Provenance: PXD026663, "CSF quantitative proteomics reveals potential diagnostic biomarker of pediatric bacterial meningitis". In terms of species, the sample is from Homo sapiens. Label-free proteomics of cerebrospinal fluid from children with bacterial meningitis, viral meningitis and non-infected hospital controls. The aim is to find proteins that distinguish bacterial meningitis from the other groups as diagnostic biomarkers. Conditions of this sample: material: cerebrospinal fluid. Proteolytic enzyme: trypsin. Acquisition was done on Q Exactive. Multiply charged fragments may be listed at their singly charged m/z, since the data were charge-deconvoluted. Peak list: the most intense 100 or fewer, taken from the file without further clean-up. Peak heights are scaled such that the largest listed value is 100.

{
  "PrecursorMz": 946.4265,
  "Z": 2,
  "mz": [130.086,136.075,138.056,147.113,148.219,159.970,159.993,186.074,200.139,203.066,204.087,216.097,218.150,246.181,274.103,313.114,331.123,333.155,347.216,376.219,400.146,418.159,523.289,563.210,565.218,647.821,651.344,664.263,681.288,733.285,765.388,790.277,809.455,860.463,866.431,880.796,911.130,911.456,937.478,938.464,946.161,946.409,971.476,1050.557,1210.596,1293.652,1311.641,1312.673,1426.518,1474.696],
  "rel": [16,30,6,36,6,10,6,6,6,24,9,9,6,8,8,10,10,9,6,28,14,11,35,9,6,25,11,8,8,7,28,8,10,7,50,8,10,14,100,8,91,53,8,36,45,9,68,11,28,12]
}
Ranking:
1. SDAGSYTC[Carbamidomethyl]IATNQFGTAK - almost certain
PTMs: carbamidomethylation on C8
Calculated mass: 1890.8418 Da
Intensity explained: 63%
Bonds covered: 15 of 17
Protein: Contactin-6 (CNTN6, Q9UQ52)
Position in protein: 472-489
Taxon: Homo sapiens
Observed mass: 1890.838 Da
Residues the ladder does not order: S1-D2, G15-T16
Peak identities: 147.11 (y1), 218.15 (y2), 376.22 (y4), 523.29 (y5), 651.34 (y6), 765.39 (y7), 866.43 (y8), 937.48 (y9), 1050.56 (y10), 1210.60 (y11), 1311.64 (y12), 1474.70 (y13), 203.07 (b2), 274.10 (b3), 331.12 (b4), 418.16 (b5), 130.09 (y1-NH3), 200.14 (y2-H2O), 313.11 (b4-H2O), 400.15 (b5-H2O), 563.21 (b6-H2O), 664.26 (b7-H2O), 216.10 (internal-TN), 333.16 (internal-QFG), 136.08 (immonium Y)